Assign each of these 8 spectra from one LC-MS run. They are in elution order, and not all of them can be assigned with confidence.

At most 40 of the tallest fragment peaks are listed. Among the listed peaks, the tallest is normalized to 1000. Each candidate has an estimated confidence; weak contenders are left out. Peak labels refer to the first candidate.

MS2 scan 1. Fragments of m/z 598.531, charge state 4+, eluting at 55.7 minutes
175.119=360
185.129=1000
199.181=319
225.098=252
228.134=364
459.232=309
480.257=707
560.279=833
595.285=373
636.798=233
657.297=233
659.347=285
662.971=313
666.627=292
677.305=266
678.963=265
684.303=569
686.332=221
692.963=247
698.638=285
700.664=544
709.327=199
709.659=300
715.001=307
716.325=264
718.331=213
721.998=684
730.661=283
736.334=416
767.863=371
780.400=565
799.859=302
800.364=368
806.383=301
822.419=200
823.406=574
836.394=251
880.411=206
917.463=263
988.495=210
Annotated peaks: none made
Peptide call: unknown

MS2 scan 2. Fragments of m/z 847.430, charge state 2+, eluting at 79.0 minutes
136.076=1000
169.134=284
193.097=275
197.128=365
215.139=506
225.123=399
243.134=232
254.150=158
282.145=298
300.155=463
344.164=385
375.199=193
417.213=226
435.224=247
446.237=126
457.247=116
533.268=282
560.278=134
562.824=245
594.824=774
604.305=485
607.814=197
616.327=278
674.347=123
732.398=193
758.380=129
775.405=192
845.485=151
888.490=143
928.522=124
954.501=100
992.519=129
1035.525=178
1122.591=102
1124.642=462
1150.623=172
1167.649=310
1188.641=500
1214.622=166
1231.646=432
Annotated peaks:
  136.076 Y immonium
  169.134 int. PV-CO
  197.128 int. PV
  215.139 a2
  225.123 b2-H2O
  243.134 b2
  282.145 b3-H2O
  300.155 b3
  344.164 int. PVM[Oxidation]
  375.199 y5
  417.213 int. GYPV
  446.237 y6
  457.247 int. PVM[Oxidation]I
  533.268 y7
  604.305 y8
  607.814 y13-NH3^2
  616.327 y13^2
  758.380 y9-NH3
  775.405 y9
  888.490 y10
  1035.525 y11
  1167.649 y13-CH4SO
  1214.622 y13-NH3
  1231.646 y13
Peptide call: EIGYPVM[Oxidation]IK[Carbamyl]ASAGGGGK
Estimated confidence: fairly high, 90%
Matched intensity: 66%
Bond coverage: 10 of 16

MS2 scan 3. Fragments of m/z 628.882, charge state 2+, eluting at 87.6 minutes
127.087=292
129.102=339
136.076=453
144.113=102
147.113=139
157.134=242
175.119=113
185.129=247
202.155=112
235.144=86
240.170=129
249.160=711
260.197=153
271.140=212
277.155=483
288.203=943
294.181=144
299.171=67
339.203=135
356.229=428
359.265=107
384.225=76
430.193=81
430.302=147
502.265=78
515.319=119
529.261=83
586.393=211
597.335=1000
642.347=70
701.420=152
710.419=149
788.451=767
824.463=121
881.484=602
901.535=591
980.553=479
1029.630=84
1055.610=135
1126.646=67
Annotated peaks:
  129.102 y1-H2O
  147.113 y1
  157.134 a2
  185.129 b2
  260.197 y2
  339.203 b3-NH3
  356.229 b3
  359.265 y3
  430.302 y4
  586.393 y6
  701.420 y7
  788.451 y8
  901.535 y9
  1055.610 y10-NH3
  1126.646 y11-NH3
Peptide call: LAK[Carbamyl]LSDGVAVLK
Estimated confidence: fairly high, 90%
Matched intensity: 36%
Bond coverage: 9 of 11

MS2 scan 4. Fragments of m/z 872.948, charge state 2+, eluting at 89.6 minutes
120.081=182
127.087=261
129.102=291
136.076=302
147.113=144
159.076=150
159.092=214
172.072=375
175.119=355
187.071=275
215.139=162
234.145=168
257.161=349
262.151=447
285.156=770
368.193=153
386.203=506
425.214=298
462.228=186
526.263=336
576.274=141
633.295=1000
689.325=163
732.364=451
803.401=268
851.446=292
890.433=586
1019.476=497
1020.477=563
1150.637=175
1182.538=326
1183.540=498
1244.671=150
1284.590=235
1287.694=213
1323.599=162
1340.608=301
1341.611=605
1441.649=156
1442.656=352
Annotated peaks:
  129.102 y1-H2O
  136.076 Y immonium
  147.113 y1
  234.145 y2
  1150.637 y10
  1287.694 y11
Peptide call: DNGK[Carbamyl]HALIIYDDLSK
Estimated confidence: very low, 30%
Other contenders: [Carbamyl]-DNGKHALIIYDDLSK [very low, 5%]

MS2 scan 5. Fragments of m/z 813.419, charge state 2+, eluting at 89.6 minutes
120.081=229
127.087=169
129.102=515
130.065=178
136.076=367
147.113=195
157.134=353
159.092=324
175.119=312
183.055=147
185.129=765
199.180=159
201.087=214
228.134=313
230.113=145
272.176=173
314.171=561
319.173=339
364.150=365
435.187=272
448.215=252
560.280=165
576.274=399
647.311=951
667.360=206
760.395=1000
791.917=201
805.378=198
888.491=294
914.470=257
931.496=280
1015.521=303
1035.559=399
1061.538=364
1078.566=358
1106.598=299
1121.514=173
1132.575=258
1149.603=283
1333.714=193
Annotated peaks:
  120.081 F immonium
  136.076 Y immonium
  157.134 a2
  175.119 y1
  185.129 b2
  201.087 int. AE
  314.171 b3
  319.173 y3
  364.150 int. AEY
  435.187 int. AEYA
  448.215 y4
  576.274 y5
  647.311 y6
  760.395 y7
  914.470 y8-NH3
  931.496 y8
  1061.538 y9-NH3
  1078.566 y9
  1132.575 y10-NH3
  1149.603 y10
Peptide call: IAEYAFK[Carbamyl]LAQESGR
Estimated confidence: fairly high, 90%
Matched intensity: 63%
Bond coverage: 11 of 13

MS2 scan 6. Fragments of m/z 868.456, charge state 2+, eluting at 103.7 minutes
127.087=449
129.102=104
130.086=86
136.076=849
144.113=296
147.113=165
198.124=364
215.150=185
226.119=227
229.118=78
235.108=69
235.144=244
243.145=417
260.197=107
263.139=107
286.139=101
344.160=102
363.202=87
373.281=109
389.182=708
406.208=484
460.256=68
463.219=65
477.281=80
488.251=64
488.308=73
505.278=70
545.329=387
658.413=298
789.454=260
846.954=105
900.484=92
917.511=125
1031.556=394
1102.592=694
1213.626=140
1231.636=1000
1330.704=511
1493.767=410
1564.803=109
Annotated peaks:
  129.102 y1-H2O
  130.086 y1-NH3
  136.076 Y immonium
  144.113 a1
  147.113 y1
  215.150 a2
  226.119 b2-NH3
  229.118 int. VE
  235.108 int. AY
  235.144 int. YV-CO
  243.145 b2
  260.197 y2
  263.139 int. YV
  286.139 int. LGD
  373.281 y3
  389.182 b3-NH3
  406.208 b3
  463.219 int. AYVE
  477.281 a4
  488.251 b4-NH3
  488.308 y4
  505.278 b4
  545.329 y5
  658.413 y6
  789.454 y7
  900.484 y8-NH3
  917.511 y8
  1031.556 y9
  1102.592 y10
  1213.626 y11-H2O
  1231.636 y11
  1330.704 y12
  1493.767 y13
  1564.803 y14
Peptide call: K[Carbamyl]AYVEANQMLGDLIK
Estimated confidence: fairly high, 85%
Matched intensity: 89%
Bond coverage: 14 of 14

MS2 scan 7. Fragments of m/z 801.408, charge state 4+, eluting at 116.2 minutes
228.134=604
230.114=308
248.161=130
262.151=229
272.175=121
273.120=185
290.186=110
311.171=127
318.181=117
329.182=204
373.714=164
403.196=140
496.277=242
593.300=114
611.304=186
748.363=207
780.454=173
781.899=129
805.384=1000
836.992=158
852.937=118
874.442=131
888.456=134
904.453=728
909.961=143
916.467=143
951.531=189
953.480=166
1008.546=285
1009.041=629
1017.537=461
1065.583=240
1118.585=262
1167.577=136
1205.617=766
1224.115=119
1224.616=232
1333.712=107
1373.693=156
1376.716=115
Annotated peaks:
  228.134 b2
  230.114 int. TQ
  248.161 y2
  311.171 b3-H2O
  329.182 b3
  403.196 y7^2
  496.277 y4
  611.304 y5
  748.363 y6
  805.384 y7
  852.937 y15^2
  888.456 y16^2
  904.453 y8
  1017.537 y9
  1118.585 y10
  1167.577 y22^2
  1205.617 y11
  1224.115 y23^2
  1224.616 y23^2+i
  1333.712 y12
  1373.693 y25^2
Peptide call: INTQWLLTS[Dehydrated]GTTEANAWKSTLVGHDTFTK
Estimated confidence: very low, 25%
Other contenders: INTQWLLT[Dehydrated]SGTTEANAWKSTLVGHDTFTK [very low, 15%]; INTQWLLTSGT[Dehydrated]TEANAWKSTLVGHDTFTK [very low, 15%]; INTQWLLTSGTT[Dehydrated]EANAWKSTLVGHDTFTK [very low, 15%]

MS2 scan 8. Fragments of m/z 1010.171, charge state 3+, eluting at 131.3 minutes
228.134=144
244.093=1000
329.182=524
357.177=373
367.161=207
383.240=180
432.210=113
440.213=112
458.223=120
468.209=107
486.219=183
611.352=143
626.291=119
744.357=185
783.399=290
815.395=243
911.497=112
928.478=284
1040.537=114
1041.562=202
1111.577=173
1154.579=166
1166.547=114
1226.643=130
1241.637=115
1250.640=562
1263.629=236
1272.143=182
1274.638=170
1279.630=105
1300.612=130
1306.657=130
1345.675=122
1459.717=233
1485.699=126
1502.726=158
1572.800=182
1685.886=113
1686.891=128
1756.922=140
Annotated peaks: none made
Peptide call: no peptide assigned

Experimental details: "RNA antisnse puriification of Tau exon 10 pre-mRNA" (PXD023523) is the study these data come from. Sample species: Homo sapiens. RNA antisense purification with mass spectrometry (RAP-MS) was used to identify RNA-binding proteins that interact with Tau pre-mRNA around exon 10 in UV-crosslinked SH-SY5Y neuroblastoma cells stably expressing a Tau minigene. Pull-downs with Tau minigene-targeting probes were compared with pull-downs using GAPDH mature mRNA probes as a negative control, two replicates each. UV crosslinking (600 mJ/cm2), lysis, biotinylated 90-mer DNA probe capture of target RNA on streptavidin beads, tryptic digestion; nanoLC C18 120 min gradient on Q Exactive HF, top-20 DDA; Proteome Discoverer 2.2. The sample: strain: SH-SY5Y; material: cells; genotype: stably expressing Tau minigene; treatment: GAPDH mRNA probe pull-down (control); extract: RNA antisense purification after UV crosslinking. enzyme=trypsin. These are HCD spectra acquired on Q Exactive HF.